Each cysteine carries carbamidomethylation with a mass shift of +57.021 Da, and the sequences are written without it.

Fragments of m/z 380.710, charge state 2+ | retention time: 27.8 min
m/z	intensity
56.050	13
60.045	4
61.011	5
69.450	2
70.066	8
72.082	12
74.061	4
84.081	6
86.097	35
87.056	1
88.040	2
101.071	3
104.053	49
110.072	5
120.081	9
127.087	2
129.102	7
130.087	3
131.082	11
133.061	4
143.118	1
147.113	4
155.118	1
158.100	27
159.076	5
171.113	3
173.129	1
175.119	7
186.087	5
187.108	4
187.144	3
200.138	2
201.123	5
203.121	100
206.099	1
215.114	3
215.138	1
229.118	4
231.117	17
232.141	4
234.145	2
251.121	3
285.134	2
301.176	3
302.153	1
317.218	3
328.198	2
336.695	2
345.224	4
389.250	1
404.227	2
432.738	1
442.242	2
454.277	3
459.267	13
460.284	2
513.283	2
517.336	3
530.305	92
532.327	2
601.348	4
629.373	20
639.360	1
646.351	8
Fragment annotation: a2 at 203.121, y5 at 530.305, immonium M at 104.053, immonium L/I at 86.097, y6 at 629.373, b2 at 231.117, y4 at 459.267, immonium V at 72.082, y1 at 175.119, int(AN) at 186.087, y2 at 232.141, y3 at 345.224, int(VA) at 171.113, y2-NH3 at 215.114, y5-NH3 at 513.283, y4-NH3 at 442.242, y3-NH3 at 328.198, immonium N at 87.056, int(VA-CO) at 143.118, b3 at 302.153
Ranking:
1. MVANIGR, probability 99%
Modified residues: none
Theoretical neutral mass: 759.4061 Da
Bonds covered: 6 of 6
Source protein: DUF2892 domain-containing protein (EHO51_14195, A0A3G8M970)
Position in protein: 1-7
Residues whose order the peaks leave open: none

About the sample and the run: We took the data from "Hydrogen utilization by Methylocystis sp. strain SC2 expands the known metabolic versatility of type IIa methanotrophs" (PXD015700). Species: Methylocystis hydrogenophila. Sample conditions: strain: SC2; material: cells. Proteins were proteolysed with trypsin. The data come from Q Exactive.